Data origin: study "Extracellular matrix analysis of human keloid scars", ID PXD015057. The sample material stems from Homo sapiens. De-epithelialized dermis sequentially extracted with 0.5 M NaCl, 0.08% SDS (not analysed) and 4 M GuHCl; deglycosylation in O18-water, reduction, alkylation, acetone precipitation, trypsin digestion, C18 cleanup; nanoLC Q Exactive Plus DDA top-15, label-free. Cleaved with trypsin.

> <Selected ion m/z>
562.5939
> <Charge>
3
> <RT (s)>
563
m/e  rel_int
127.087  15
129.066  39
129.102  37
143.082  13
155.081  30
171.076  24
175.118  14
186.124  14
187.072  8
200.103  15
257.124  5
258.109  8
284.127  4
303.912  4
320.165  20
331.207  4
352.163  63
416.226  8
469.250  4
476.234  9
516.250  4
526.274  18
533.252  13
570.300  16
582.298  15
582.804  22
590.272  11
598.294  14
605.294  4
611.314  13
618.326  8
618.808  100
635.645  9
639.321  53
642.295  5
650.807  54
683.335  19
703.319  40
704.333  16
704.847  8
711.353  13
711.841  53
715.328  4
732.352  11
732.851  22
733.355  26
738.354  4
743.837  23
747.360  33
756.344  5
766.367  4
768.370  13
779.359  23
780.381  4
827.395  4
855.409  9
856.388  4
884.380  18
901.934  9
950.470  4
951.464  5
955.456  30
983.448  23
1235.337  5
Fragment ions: [(175.118, "y1"), (476.234, "y4"), (533.252, "y5"), (590.272, "y6"), (703.319, "y7"), (352.163, "y7 2+"), (650.807, "y13 2+"), (715.328, "y14 2+"), (743.837, "y15 2+"), (779.359, "y16 2+"), (129.066, "b2"), (200.103, "b3"), (257.124, "b4"), (884.380, "b10"), (983.448, "b11"), (642.295, "y13-NH3 2+"), (856.388, "a10"), (955.456, "a11"), (258.109, "int(AGE)"), (598.294, "int(P[Oxidation]GRDGV)")]
Best hit: GAAGEP[Oxidation]GRDGVP[Oxidation]GGP[Oxidation]GMR
Certainty: 70%
Lower-ranked matches: another sequence or form [30%]
Neutral mass: 1684.760 Da